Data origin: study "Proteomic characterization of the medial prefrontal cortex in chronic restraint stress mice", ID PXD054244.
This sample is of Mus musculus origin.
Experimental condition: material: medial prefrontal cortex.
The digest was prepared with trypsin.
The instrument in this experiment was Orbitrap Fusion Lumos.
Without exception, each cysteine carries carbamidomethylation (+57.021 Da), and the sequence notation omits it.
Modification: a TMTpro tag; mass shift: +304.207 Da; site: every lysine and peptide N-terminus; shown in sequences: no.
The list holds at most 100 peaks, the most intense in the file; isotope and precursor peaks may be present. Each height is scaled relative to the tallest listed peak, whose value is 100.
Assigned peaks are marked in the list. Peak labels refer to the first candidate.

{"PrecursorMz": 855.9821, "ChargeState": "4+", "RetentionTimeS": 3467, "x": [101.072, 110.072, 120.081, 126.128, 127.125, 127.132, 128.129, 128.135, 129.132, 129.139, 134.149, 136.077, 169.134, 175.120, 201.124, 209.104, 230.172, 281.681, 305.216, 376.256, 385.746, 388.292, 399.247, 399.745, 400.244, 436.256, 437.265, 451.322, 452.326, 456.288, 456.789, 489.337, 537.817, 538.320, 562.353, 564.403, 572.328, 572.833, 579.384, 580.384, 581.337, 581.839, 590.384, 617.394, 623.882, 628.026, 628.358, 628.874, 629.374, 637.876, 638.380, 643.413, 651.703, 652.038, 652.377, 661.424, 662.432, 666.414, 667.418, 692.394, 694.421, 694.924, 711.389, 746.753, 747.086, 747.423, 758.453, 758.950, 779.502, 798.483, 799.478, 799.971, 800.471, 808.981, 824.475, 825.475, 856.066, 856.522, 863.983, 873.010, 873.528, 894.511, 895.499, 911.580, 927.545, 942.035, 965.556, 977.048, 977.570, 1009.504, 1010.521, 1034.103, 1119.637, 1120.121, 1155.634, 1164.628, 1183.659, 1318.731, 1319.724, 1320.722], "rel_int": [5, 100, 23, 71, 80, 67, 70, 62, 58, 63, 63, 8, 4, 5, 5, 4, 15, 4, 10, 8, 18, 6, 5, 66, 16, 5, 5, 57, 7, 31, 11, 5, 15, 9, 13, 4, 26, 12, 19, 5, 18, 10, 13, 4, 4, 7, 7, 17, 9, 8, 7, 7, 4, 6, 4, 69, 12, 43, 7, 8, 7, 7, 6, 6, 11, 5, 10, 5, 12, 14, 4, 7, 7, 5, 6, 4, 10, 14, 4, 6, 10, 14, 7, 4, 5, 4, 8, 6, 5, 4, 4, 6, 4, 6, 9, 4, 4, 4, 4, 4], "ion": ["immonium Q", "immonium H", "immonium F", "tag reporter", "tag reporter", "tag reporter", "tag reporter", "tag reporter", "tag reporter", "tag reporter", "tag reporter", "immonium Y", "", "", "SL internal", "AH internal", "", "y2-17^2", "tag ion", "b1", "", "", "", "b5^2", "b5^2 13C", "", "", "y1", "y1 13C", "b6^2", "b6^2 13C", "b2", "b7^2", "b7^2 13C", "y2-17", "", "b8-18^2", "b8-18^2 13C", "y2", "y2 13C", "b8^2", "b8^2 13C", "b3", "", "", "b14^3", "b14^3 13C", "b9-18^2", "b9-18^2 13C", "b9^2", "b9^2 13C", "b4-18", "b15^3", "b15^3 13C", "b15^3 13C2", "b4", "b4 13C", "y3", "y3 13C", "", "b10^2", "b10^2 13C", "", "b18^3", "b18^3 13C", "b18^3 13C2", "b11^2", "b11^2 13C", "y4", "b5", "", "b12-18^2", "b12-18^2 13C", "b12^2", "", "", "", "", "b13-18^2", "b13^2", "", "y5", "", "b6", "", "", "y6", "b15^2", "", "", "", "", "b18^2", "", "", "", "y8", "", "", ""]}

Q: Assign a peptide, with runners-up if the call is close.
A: {"ALTAHLYSLLQTQHALGDAFADLSQK": "99%"}

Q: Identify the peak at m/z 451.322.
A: That's y1 at m/z 451.322, in other words the last residue (K), charge 1+.

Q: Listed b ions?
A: b1, b2, b3, b4, b5, b6, b7, b8, b9, b10, b11, b12, b13, b14, b15 and b18.

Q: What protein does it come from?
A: Arfaptin-2 (Arfip2, Q8K221), residues 149 to 174.